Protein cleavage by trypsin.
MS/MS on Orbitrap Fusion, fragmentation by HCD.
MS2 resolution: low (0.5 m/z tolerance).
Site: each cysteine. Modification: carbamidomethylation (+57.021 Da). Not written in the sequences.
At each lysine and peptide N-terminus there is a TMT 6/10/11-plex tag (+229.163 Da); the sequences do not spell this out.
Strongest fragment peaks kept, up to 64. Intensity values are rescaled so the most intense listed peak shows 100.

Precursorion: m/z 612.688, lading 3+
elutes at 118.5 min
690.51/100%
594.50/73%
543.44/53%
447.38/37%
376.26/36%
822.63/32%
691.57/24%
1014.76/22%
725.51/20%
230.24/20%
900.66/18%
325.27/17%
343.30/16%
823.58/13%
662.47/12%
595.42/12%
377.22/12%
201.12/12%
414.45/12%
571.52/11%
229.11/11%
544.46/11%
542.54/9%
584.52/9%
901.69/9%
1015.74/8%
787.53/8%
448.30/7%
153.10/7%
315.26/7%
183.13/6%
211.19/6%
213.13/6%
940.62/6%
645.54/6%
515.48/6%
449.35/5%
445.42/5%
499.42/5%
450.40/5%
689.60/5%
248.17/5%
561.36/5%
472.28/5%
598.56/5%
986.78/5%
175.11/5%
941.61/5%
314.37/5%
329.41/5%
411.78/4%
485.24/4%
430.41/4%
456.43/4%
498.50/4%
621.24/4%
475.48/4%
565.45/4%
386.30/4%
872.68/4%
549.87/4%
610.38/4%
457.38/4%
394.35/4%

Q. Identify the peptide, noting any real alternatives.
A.
1) IAEFPLNPMFAK: confident, 99%

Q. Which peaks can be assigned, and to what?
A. a1 = 315.26, b1 = 343.30, y1 = 376.26, y1 13C = 377.22, b2 = 414.45, y2-NH3 = 430.41, y2 = 447.38, y2 13C = 448.30, a3 = 515.48, b3 = 543.44, b3 13C = 544.46, y3 = 594.50, y3 13C = 595.42, a4 = 662.47, b4 = 690.51, b4 13C = 691.57, y4 = 725.51, b5 = 787.53, y5 = 822.63, y5 13C = 823.58, b6 = 900.66, b6 13C = 901.69, b7 = 1014.76, b7 13C = 1015.74

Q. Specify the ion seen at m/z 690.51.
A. At m/z 690.51: b4, corresponding to the first 4 residues (IAEF), charge 1+.

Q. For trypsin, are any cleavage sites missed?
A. No site was missed.

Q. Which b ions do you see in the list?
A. b1, b2, b3, b4, b5, b6 and b7.